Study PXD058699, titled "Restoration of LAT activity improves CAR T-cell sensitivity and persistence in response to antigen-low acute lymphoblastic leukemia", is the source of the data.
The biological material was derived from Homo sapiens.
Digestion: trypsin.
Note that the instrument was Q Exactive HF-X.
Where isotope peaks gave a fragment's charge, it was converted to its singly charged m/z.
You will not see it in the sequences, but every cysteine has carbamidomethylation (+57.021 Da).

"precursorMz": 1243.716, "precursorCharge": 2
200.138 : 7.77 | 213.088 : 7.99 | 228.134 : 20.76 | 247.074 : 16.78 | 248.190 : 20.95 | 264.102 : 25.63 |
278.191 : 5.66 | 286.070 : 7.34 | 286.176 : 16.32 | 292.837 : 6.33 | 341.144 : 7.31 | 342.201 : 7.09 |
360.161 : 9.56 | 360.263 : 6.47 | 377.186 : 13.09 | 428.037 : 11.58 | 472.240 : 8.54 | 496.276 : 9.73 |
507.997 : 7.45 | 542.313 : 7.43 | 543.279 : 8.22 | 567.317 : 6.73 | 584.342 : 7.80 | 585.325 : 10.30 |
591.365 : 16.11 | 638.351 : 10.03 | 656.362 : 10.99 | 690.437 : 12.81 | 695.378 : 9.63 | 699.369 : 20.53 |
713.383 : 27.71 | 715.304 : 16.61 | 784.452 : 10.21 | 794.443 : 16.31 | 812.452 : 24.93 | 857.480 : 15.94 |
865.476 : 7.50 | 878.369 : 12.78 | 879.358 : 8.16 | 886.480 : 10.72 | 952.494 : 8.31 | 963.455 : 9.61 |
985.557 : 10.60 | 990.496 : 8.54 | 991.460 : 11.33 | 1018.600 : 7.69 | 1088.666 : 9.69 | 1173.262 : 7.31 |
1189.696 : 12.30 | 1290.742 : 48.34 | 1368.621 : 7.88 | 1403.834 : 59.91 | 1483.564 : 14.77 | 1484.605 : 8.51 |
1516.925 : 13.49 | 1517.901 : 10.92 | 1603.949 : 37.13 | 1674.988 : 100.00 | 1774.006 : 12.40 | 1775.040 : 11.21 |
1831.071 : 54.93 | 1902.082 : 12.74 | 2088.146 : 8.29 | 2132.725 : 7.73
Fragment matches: y2 +PK[+4.0251] at 248.190; y5 +TEI at 591.365; y6 +V at 690.437; y10 at 1088.666; y11 +T at 1189.696; y12 +T at 1290.742; y13 +L at 1403.834; y14 +L at 1516.925; y15 +S at 1603.949; y16 +A at 1674.988; y18 +GV at 1831.071; y19 +A at 1902.082; y21 +DA at 2088.146; b3 +TAL at 286.176; b6 +LDA at 585.325; b7 +A at 656.362; b8 +G at 713.383; b9 +V at 812.452; b5-H2O at 496.276; b6-H2O at 567.317; b7-H2O at 638.351; b8-H2O at 695.378; b9-H2O at 794.443; b10-H2O at 865.476; a9 at 784.452; internal AGV at 228.134; internal LLD at 342.201
Match: TALLDAAGVASLLTTAEVVVTEIPK[+4.0251] (prob. 99%)
Molecular formula: C111H188[2H]4N26O37 | Matched intensity: 61% | Cleavages seen: 15 of 24 | Precursor neutral mass: 2485.417 Da